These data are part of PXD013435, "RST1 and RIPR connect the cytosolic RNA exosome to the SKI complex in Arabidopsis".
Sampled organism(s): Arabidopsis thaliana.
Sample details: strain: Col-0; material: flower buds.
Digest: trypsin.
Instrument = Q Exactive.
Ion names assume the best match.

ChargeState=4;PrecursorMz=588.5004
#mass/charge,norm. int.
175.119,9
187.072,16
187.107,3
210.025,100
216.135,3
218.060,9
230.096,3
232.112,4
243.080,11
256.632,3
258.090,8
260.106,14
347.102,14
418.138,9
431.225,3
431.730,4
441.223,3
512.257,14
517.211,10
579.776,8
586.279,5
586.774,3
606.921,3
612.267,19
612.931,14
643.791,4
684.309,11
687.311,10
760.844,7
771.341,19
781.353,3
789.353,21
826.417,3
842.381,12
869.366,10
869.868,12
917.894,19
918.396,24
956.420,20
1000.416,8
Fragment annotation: 175.119 y1; 441.223 y3; 512.257 y4; 256.632 y4(2+); 684.309 y6; 771.341 y7; 842.381 y8; 956.420 y9; 586.279 y11(2+); 643.791 y12(2+); 687.311 y13(2+); 760.844 y14(2+); 789.353 y15(2+); 869.366 y16(2+); 917.894 y17(2+); 612.267 y17(3+); 260.106 b2; 517.211 b5; 232.112 a2; 187.072 int(GE); 216.135 int(SK); 218.060 int(C(+57.02)G); 230.096 int(PC(+57.02)-CO); 258.090 int(PC(+57.02)); 347.102 int(C(+57.02)GE); 418.138 int(C(+57.02)GEA); 869.868 y16(2+) 13C; 918.396 y17(2+) 13C
Peptide call: VC(+57.02)GEAPC(+57.02)GFSDSKNASGDAHER
Estimated probability: 99%
Alternatives: nothing close
Elemental formula: C93H143N31O37S2
Matched intensity: 66%
Bonds covered: 15 of 21
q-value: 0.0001
Source protein: Metal tolerance protein 1 (MTP1, Q9ZT63)